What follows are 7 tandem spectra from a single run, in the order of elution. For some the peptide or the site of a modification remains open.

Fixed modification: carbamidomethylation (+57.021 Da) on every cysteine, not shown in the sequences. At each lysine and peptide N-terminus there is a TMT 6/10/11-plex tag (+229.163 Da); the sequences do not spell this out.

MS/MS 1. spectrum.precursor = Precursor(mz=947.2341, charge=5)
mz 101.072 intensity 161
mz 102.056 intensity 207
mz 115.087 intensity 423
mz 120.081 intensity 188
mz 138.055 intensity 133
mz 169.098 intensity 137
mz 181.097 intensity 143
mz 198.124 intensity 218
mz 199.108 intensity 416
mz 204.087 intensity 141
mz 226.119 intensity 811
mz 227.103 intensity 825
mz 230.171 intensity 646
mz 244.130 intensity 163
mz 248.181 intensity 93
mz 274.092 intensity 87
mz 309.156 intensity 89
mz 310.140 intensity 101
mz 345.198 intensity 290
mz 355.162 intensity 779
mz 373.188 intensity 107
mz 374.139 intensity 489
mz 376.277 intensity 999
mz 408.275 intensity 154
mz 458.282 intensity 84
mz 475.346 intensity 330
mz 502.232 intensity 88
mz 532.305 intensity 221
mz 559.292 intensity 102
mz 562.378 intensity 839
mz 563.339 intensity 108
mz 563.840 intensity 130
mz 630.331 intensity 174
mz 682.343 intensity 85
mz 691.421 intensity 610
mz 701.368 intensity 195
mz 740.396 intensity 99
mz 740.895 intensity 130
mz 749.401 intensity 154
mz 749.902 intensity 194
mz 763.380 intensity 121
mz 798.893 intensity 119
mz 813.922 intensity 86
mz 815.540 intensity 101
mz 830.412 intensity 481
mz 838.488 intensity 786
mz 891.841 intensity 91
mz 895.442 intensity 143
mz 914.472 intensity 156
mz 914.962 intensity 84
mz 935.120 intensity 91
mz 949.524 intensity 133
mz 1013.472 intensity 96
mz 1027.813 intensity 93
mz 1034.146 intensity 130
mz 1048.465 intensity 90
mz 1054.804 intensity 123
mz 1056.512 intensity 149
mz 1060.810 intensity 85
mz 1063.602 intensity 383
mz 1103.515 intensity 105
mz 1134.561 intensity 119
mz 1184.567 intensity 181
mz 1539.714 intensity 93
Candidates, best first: {"DLKGPSS(ph)QEDESGGLEDS(ph)PDRGACSTPEM(ox)PQFESVK picked at isotope +2": "very low", "DLKGPS(ph)SQEDESGGLEDS(ph)PDRGACSTPEM(ox)PQFESVK picked at isotope +2": "very low", "DLKGPSS(ph)QEDESGGLEDSPDRGACST(ph)PEM(ox)PQFESVK picked at isotope +2": "very low", "DLKGPS(ph)SQEDESGGLEDSPDRGACST(ph)PEM(ox)PQFESVK picked at isotope +2": "very low"}
What each peak is, taking the likeliest candidate:
mz,ion
376.277,y1
562.378,y3
838.488,y5
230.171,whole tag
691.421,y4
374.139,internal PEM(ox)
1063.602,y7
475.346,y2
345.198,b1
532.305,y7^2+
102.056,imm E
749.902,b10-98^2+ isotope
120.081,imm F
101.072,imm Q
408.275,b3^2+
749.401,b10-98^2+
949.524,y6-17
563.840,b7-98^2+ isotope
563.339,b7-98^2+
373.188,internal PQF
815.540,b3
502.232,internal PQFE
813.922,b11-98^2+
458.282,b2

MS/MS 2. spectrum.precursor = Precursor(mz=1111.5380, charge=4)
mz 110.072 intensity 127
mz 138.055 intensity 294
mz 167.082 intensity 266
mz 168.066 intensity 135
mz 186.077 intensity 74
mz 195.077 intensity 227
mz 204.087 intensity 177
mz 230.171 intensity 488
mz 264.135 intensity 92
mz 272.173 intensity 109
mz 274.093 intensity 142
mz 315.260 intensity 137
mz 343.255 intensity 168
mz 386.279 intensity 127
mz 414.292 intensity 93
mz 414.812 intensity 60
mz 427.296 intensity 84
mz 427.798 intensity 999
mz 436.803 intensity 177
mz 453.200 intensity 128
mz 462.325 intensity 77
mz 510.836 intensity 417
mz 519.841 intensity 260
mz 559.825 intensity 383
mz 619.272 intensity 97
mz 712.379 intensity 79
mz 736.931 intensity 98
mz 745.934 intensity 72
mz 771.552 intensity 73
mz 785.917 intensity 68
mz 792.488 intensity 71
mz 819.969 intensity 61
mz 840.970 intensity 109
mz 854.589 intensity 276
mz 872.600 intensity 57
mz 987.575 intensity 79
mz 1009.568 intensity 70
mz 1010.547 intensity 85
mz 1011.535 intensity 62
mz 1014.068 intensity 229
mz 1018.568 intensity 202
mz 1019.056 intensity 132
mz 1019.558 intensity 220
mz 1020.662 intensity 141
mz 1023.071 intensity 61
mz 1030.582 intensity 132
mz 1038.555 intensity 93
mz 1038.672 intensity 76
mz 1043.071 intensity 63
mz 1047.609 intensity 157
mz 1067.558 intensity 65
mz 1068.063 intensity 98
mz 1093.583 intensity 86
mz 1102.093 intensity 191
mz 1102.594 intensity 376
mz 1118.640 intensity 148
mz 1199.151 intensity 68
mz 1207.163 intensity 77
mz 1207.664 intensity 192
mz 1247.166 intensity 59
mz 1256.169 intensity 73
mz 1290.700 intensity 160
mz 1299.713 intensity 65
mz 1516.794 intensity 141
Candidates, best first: unassigned

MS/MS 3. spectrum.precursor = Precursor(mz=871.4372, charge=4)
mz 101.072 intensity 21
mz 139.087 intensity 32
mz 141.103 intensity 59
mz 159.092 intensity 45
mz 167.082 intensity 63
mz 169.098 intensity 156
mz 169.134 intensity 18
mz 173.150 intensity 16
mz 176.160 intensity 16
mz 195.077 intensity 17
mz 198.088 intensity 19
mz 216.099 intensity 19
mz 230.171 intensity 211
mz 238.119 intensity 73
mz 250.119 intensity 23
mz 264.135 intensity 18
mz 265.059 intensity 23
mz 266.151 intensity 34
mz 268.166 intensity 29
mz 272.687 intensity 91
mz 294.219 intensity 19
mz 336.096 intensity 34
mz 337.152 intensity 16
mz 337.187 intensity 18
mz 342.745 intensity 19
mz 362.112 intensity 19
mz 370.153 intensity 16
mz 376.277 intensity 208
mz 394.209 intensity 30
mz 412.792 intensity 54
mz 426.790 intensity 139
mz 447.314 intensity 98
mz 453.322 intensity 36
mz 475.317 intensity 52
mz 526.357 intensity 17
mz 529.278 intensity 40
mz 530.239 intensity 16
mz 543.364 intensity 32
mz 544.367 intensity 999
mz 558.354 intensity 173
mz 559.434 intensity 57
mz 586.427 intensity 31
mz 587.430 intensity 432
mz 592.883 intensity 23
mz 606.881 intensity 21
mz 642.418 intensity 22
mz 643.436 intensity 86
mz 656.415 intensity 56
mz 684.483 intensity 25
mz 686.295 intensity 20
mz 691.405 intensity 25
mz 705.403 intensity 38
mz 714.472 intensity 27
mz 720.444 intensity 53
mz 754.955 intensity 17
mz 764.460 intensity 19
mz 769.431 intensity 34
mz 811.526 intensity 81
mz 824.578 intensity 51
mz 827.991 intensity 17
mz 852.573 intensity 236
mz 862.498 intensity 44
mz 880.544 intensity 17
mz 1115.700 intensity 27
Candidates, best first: no peptide assigned

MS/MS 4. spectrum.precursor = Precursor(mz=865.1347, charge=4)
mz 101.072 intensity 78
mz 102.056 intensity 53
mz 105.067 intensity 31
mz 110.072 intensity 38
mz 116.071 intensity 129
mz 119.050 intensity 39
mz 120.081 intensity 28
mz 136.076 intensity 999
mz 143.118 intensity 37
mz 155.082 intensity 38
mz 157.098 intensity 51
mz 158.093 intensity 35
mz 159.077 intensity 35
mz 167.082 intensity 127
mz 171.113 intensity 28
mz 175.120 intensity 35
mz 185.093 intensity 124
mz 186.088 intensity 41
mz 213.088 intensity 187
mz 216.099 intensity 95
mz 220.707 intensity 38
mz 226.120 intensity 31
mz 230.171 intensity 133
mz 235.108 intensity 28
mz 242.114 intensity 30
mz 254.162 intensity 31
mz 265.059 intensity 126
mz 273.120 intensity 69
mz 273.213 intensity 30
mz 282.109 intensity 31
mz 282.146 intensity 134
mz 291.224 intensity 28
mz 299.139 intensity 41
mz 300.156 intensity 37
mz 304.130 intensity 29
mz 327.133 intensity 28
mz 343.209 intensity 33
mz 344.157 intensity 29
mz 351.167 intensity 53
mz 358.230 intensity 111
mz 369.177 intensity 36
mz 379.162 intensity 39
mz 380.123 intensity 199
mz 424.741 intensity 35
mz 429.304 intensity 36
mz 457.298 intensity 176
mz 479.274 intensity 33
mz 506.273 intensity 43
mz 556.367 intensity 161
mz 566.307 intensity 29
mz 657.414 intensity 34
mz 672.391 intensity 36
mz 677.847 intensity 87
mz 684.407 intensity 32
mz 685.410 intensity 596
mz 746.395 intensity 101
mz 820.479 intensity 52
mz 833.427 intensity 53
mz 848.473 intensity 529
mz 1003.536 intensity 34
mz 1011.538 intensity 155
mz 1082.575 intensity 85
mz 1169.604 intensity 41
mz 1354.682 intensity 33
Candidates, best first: {"QVVEYYASQGIS(ph)PGAPRPST(ph)PAM(ox)TPSPS(ph)P": "very low", "QVVEYYASQGIS(ph)PGAPRPSTPAM(ox)T(ph)PSPS(ph)P": "very low", "QVVEYYASQGISPGAPRPST(ph)PAM(ox)T(ph)PSPS(ph)P": "very low", "QVVEYYASQGIS(ph)PGAPRPS(ph)TPAM(ox)TPSPS(ph)P": "very low"}
What each peak is, taking the likeliest candidate:
mz,ion
136.076,imm Y
685.410,b4
848.473,b5
380.123,y3
457.298,b2
556.367,b3
1011.538,b6
282.146,y3-98
230.171,whole tag
116.071,y1
265.059,y2-18
185.093,y2-98
358.230,b1
216.099,internal SQ
1082.575,b7
101.072,imm Q
273.120,internal SQG
102.056,imm E
820.479,a5
299.139,internal YY-28
1169.604,b8
186.088,internal QG
155.082,internal PG
143.118,internal GI-28
369.177,y4-98
429.304,a2
158.093,internal QG-28
159.077,internal AS
657.414,a4
1354.682,b10
479.274,internal PGAPR
254.162,internal PR
226.120,internal PGA
344.157,internal ASQG
171.113,internal GI
235.108,internal YA
327.133,internal YY

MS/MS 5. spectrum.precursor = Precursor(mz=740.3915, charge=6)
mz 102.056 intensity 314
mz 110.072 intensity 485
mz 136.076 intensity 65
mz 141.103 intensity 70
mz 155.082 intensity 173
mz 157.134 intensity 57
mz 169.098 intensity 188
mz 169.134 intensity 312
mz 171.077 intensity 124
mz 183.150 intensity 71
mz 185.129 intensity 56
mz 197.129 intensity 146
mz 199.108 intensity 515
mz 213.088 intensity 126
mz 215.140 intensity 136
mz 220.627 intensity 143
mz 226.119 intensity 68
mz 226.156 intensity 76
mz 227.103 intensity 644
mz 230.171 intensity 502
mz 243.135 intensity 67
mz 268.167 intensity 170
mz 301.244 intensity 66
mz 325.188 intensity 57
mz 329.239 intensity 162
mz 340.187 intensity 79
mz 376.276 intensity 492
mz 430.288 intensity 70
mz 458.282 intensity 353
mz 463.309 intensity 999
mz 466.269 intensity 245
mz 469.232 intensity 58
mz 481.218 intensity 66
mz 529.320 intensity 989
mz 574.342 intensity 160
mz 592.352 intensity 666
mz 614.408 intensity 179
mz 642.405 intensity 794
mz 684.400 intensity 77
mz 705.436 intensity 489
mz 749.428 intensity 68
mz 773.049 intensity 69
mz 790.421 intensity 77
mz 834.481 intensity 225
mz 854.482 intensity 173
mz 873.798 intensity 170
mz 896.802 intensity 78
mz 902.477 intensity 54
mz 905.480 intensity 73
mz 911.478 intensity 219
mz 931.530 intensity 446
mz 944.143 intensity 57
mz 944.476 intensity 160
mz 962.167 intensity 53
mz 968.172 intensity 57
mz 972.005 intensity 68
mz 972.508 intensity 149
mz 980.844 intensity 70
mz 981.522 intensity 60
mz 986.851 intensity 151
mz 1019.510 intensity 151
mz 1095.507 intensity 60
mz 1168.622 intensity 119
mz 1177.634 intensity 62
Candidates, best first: {"VEAIPN(deam)S(ph)KSEEETSPLVTHQNPAGPVAIAPELESK": "fairly high"}
Elemental formula: C183[13C]12H318N44[15N]3O67P | Backbone bonds with an ion: 12 of 34 | Protein's organism: Mus musculus
What each peak is:
mz,ion
463.309,y2
529.320,b3
642.405,b4
592.352,y3
227.103,internal PE
199.108,internal PE-28
230.171,whole tag
376.276,y1
705.436,y4
110.072,imm H
931.530,y6
458.282,b2
102.056,imm E
169.134,internal PV-28
466.269,y6^2+
834.481,y5
169.098,internal PA
614.408,a4
155.082,internal GP
854.482,b6
268.167,internal PVA
329.239,b1
944.476,b21^3+ isotope
574.342,y3-18
972.508,b14-98^2+ isotope
197.129,internal PV
215.140,internal EL-28
213.088,internal PN(deam)
340.187,internal PEL
684.400,b9-98^2+
141.103,internal PA-28
430.288,a2
226.119,internal PAG
972.005,b14-98^2+
243.135,internal EL
301.244,a1
481.218,internal THQN
469.232,internal PELE
325.188,internal AGPV
157.134,internal AI-28
944.143,b21^3+
185.129,internal AI

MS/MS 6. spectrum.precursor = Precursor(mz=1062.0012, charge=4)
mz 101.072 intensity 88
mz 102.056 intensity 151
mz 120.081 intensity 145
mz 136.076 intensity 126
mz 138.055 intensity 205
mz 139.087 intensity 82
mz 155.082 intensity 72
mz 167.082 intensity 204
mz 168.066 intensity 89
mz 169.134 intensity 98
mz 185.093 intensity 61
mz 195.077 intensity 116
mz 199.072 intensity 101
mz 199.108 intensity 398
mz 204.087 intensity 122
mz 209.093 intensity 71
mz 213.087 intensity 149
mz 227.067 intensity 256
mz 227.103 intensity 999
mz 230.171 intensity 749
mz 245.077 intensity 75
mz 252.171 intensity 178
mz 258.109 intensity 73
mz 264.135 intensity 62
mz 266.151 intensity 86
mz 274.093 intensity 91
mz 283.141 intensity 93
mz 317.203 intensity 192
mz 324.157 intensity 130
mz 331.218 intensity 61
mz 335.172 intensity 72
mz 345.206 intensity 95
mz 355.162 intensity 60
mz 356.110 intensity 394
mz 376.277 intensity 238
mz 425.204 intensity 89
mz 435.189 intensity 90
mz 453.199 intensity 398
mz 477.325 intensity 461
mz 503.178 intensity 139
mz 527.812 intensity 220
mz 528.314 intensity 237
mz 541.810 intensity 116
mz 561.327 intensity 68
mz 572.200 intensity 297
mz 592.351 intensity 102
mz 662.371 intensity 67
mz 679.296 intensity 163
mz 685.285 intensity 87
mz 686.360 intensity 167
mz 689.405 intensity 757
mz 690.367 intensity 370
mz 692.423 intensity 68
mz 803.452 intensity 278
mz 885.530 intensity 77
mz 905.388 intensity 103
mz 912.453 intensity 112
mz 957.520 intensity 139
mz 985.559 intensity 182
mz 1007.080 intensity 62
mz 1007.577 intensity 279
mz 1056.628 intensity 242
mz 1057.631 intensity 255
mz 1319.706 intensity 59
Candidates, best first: {"SPFEIIS(ph)PPAS(ph)PPEM(ox)TGQRVPSAPGQES(ph)PVPDTK": "low", "SPFEIIS(ph)PPAS(ph)PPEM(ox)TGQRVPS(ph)APGQESPVPDTK": "very low", "SPFEIIS(ph)PPASPPEM(ox)TGQRVPS(ph)APGQES(ph)PVPDTK": "very low", "SPFEIIS(ph)PPAS(ph)PPEM(ox)T(ph)GQRVPSAPGQESPVPDTK": "very low"}
What each peak is, taking the likeliest candidate:
mz,ion
689.405,y4
230.171,whole tag
477.325,y2
690.367,b4
803.452,b5
376.277,y1
317.203,b1
985.559,b7-98
102.056,imm E
120.081,imm F
324.157,internal PPE
592.351,y3
345.206,y4^2+
283.141,internal PGQ
101.072,imm Q
266.151,internal PPA
885.530,y6
561.327,b3
662.371,a4

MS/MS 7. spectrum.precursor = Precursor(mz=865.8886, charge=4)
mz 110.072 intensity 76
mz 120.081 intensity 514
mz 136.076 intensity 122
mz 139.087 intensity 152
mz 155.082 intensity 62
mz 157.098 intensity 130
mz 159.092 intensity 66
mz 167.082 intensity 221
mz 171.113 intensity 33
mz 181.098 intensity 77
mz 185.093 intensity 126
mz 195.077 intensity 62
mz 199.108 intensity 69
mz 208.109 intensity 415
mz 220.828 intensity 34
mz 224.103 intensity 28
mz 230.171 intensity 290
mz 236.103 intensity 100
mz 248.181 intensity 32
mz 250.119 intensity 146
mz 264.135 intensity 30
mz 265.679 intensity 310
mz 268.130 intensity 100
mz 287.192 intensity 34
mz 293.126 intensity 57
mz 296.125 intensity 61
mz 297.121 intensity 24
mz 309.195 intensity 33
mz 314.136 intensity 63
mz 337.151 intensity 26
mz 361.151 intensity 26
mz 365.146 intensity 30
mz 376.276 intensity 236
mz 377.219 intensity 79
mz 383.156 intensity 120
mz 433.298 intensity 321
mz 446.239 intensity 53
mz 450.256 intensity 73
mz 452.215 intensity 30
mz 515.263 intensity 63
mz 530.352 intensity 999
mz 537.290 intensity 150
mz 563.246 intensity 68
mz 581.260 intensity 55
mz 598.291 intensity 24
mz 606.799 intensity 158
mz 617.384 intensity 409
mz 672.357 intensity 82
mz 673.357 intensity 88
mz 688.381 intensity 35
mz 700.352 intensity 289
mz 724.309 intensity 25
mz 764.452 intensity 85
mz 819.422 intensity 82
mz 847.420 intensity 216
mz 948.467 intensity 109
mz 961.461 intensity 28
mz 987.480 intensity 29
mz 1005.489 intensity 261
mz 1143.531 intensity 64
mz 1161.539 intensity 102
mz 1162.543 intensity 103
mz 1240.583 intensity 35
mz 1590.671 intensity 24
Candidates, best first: {"GYSYFTGSS(ph)PPLS(ph)PSTPSES(ph)PTFSPGK": "low", "GYSYFTGSS(ph)PPLS(ph)PST(ph)PSESPTFSPGK": "very low", "GYSYFTGS(ph)SPPLS(ph)PSTPSES(ph)PTFSPGK": "very low"}
What each peak is, taking the likeliest candidate:
mz,ion
530.352,y3
120.081,imm F
617.384,y4
433.298,y2
265.679,y3^2+
230.171,whole tag
700.352,b4
1005.489,b7
376.276,y1
167.082,internal PS-18
847.420,b5
537.290,b3
157.098,internal PS-28
185.093,internal PS
136.076,imm Y
948.467,b6
1162.543,b9-98 isotope
1161.539,b9-98
764.452,y5
672.357,a4
819.422,a5
181.098,internal TP-18
450.256,b2
199.108,internal TP
314.136,internal PSE
155.082,internal PG
296.125,internal PSE-18
1240.583,y9-18
287.192,b1
171.113,internal TP-28
309.195,y4^2+
987.480,b7-18

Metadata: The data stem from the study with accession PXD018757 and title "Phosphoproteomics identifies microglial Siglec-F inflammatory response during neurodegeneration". Species of origin: Mus musculus. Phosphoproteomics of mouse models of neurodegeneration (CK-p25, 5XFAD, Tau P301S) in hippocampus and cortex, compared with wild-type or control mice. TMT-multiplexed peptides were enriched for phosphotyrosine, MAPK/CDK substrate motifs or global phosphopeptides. Urea lysis, trypsin digestion, TMT 6/10-plex labelling, pTyr IP plus IMAC, pSer/pThr motif IP, high-pH fractionation, Fe-NTA; nanoLC-MS/MS on Q Exactive Plus/HF-X Orbitrap, HCD. Sample details: method: TMT labelled, phosphopeptide enrichment, LC-MS/MS. Digestion: trypsin. Tandem mass spectra were obtained by HCD.